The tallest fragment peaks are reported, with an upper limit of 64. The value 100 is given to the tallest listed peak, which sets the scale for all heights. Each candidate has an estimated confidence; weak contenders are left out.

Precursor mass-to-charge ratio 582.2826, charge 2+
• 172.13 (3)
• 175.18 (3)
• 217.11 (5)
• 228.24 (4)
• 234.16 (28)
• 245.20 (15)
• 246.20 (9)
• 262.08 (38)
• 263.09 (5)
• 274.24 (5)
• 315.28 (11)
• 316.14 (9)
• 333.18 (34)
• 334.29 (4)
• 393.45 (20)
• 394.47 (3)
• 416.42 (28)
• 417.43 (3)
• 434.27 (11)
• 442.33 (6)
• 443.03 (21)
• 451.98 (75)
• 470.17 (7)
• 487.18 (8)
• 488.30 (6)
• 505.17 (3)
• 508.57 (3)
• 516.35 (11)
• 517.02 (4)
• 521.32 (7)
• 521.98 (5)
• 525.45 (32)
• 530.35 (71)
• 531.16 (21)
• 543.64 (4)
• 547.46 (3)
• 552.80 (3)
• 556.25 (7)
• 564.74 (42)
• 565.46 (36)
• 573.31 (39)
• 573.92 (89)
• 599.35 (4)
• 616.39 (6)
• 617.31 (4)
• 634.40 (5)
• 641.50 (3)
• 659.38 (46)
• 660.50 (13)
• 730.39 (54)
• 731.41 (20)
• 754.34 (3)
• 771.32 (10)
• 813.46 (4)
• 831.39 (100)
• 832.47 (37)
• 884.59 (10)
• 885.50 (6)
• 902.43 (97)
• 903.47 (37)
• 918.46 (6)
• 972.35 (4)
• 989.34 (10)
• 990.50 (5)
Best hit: NFATAEHFAR (confidence 0.99)
Calculated monoisotopic mass: 1162.5520 Da; Matched intensity: 75%; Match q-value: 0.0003
Fragment assignments: {"y1": 175.18, "y2-H2O": 228.24, "a2": 234.16, "b2-NH3": 245.20, "y2": 246.20, "b2": 262.08, "b3-H2O": 315.28, "b3": 333.18, "y3": 393.45, "y3 M+1": 394.47, "y7++": 416.42, "b4": 434.27, "y8++": 451.98, "b5-H2O": 487.18, "b5": 505.17, "y9-H2O++": 516.35, "y9++": 525.45, "y4": 530.35, "y4 M+1": 531.16, "precursor-H2O++": 573.31, "b6-H2O": 616.39, "b6": 634.40, "y5": 659.38, "y5 M+1": 660.50, "y6": 730.39, "y6 M+1": 731.41, "b7-NH3": 754.34, "b7": 771.32, "y7-H2O": 813.46, "y7": 831.39, "y7 M+1": 832.47, "y8": 902.43, "y8 M+1": 903.47, "b8": 918.46, "b9-NH3": 972.35, "b9": 989.34, "b9 M+1": 990.50}

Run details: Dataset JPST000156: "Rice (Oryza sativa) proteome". Sample organism: Oryza sativa. Recorded for this sample: material: undifferentiated cultured cells; extract: tryptic digest. Enzyme: trypsin. MS/MS acquired on LTQ Orbitrap. Low-resolution MS/MS; allow 0.5 m/z on fragment masses.